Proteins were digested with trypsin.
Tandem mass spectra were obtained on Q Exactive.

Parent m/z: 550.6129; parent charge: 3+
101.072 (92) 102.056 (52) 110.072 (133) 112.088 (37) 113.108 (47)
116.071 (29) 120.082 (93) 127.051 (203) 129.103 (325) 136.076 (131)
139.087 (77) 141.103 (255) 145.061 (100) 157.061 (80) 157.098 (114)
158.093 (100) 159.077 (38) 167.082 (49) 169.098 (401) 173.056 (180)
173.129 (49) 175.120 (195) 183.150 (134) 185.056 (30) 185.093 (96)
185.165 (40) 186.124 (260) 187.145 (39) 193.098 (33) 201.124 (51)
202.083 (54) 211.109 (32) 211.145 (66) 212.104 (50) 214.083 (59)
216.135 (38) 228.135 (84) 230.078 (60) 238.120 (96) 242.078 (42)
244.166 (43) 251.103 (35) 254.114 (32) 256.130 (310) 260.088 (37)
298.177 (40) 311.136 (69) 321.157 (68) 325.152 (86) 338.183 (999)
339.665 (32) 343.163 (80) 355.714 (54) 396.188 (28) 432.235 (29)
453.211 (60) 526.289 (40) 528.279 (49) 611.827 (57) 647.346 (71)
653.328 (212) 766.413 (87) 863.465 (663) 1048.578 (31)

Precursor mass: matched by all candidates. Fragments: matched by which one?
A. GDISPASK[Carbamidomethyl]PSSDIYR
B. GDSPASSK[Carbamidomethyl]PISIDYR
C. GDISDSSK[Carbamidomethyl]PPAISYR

It's B: GDSPASSK[Carbamidomethyl]PISIDYR. Per candidate, the matched b and y ions number 4 for A, 12 for B and 3 for C.

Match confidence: very likely
Fragment ions: 112.088 -> imm(R-NH3), 136.076 -> imm(Y), 141.103 -> internal-PA-CO, 145.061 -> a2, 157.098 -> internal-SP-CO, 158.093 -> y1-NH3, 159.077 -> internal-AS, 167.082 -> internal-SP-H2O, 169.098 -> internal-PA, 173.056 -> b2, 173.129 -> internal-IS-CO, 175.120 -> y1, 183.150 -> internal-PI-CO, 185.093 -> internal-SP, 201.124 -> internal-IS, 211.145 -> internal-PI, 238.120 -> internal-SPA-H2O, 242.078 -> b3-H2O, 256.130 -> internal-SPA, 260.088 -> b3, 298.177 -> internal-PIS, 321.157 -> y2-NH3, 338.183 -> y2, 343.163 -> internal-SPAS, 432.235 -> y7++, 453.211 -> y3, 526.289 -> internal-PISID, 528.279 -> internal-PASSK[Carbamidomethyl], 611.827 -> y10++, 647.346 -> y11++, 653.328 -> y5, 766.413 -> y6, 863.465 -> y7, 1048.578 -> y8